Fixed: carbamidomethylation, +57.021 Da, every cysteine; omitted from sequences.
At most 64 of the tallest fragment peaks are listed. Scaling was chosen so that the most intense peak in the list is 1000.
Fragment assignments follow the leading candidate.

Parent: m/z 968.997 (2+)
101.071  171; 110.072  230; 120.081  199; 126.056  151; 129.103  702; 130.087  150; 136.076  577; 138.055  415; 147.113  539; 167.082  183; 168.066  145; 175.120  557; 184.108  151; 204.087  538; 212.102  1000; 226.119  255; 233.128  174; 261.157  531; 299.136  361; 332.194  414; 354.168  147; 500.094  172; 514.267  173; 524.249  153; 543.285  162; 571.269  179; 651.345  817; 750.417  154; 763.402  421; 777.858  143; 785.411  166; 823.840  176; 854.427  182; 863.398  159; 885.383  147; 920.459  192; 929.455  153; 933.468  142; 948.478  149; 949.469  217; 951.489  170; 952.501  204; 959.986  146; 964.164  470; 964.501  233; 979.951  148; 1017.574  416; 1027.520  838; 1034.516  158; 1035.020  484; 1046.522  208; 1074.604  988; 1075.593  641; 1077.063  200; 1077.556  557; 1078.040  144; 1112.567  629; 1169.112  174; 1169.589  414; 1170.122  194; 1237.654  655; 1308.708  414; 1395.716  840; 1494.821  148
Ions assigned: 147.113 y1, 261.157 y2, 332.194 y3, 651.345 y6, 750.417 y7, 1017.574 y10, 1074.604 y11, 1237.654 y12, 1308.708 y13, 1395.716 y14, 1494.821 y15, 920.459 y19^2+, 212.102 b2, 299.136 b3, 863.398 b9, 129.103 y1-18, 130.087 y1-17, 854.427 y18-18^2+, 524.249 b6-18, 184.108 a2, 959.986 p-18^2+, 136.076 imm Y
Possible peptides:
#1 PNSGSVSAYGPGLVYGVANK | 99%
Modifications: none
Formula: C86H133N23O28
Share of listed intensity explained: 46%
Cleavages seen: 14 of 19
From protein: Filamin-B (FLNB, O75369)
Residues: 1819-1838
Protein's organism: Homo sapiens
Measured neutral mass: 1935.979 Da

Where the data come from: Organism of origin: Homo sapiens. Conditions of this sample: material: cell line; strain: SKOV3IP1. MS2 fragmentation method: HCD.